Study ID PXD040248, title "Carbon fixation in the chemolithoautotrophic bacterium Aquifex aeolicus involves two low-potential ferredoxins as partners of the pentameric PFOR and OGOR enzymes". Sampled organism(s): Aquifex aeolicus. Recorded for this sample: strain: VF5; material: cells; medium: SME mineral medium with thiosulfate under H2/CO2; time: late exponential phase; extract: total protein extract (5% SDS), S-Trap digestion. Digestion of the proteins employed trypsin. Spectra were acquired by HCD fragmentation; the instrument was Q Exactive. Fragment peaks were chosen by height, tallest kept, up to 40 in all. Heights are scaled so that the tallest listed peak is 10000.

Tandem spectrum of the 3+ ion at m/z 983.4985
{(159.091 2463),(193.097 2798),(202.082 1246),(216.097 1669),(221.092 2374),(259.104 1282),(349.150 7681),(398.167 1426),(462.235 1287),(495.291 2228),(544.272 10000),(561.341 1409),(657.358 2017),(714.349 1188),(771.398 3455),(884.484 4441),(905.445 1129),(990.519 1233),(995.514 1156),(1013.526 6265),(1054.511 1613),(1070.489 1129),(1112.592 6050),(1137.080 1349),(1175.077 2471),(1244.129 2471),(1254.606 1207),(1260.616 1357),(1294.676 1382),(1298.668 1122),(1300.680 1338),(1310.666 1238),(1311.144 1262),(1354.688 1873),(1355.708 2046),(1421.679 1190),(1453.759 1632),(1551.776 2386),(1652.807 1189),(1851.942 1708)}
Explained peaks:
544.272 y5
657.358 y6 +L
771.398 y7 +N
884.484 y8 +L
1013.526 y9 +E
1112.592 y10 +V
1298.668 y11 +W
1851.942 y17
1244.129 y22++
1300.680 y23++ +I
221.092 b2 +GY
349.150 b3 +Q
462.235 b4 +I
995.514 y9-H2O
193.097 a2
216.097 int. SQ
398.167 int. PNGE
159.091 imm W
Ranked matches:
  GYQISQYEKPLATNGWVELNLPNGEK	almost certain
PTMs: none | Elemental formula: C133H202N34O42 | Monoisotopic mass: 2947.4716 Da | Error: +0.7 ppm | Bond coverage: 11 of 25 | Protein's organism: Aquifex aeolicus